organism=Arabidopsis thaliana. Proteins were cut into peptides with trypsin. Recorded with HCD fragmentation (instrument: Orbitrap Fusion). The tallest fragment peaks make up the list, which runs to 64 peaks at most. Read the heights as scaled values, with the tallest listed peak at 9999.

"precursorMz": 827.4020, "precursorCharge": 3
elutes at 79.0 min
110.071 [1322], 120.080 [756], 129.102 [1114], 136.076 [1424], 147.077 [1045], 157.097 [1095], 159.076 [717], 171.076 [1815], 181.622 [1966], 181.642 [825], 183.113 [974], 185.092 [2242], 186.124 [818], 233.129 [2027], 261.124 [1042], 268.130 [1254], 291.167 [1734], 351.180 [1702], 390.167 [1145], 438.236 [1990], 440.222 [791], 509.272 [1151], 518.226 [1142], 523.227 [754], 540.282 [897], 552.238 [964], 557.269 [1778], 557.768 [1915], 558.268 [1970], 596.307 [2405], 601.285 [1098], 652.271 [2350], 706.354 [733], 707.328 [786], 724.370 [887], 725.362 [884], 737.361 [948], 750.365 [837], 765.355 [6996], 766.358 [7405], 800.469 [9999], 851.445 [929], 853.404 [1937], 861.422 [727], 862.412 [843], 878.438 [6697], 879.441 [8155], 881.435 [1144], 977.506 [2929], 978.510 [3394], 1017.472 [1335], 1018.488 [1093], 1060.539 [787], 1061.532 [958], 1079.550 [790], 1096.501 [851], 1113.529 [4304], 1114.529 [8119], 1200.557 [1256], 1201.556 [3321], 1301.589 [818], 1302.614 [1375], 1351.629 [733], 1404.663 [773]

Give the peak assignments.
b_7 at 765.36, b_8 at 878.44, y_10 at 1113.53, b_9 isotope at 978.51, b_9 at 977.51, y_6 at 596.31, b_6 at 652.27, y_4 at 438.24, y_10++ 2nd isotope at 558.27, y_8 at 853.40, y_10++ isotope at 557.77, y_10++ at 557.27, y_3 at 291.17, b_3 at 351.18, Y immonium at 136.08, H immonium at 110.07, y_11 at 1200.56, y_5 at 509.27, int. PYE at 390.17, int. PYEQ at 518.23, y_1-H2O at 129.10, b_10-NH3 at 1061.53, a_7 at 737.36, y_7 at 724.37, y_10-NH3 at 1096.50, a_2 at 186.12, y_12 at 1301.59, b_10-H2O at 1060.54, y_7-NH3 at 707.33, F immonium at 120.08, b_5 at 523.23, y_7-H2O at 706.35, b_8-NH3 at 861.42

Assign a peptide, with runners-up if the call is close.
{"NVHGDELIVTTTSPYEQSAFGSK": 0.99}